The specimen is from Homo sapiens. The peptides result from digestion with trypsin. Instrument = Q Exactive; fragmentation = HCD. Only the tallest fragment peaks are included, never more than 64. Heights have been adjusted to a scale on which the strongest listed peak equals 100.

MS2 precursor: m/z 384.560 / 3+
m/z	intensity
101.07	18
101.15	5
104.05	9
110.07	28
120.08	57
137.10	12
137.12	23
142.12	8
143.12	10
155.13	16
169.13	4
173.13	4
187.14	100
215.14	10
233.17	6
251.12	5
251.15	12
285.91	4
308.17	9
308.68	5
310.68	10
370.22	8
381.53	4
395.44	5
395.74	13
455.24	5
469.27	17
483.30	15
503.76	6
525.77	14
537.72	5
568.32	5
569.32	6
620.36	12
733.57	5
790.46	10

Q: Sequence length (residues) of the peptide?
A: Residue count: 10.

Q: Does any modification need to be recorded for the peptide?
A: Yes. The peptide carries the following: a heavy SILAC label on K10.

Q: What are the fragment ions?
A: imm. Q (101.07), imm. H (110.07), imm. F (120.08), y1-18 (137.12), y1 (155.13), a2 (187.14), b2 (215.14), int LH (251.15), int GLH (308.17), y5^2 (310.68), y3 (370.22), y7^2 (395.74), y8^2 (469.27), y4 (483.30), y5 (620.36), y7 (790.46)

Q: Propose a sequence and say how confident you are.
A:
- TLFGLHLSQK[Label:13C(6)15N(2)]	99%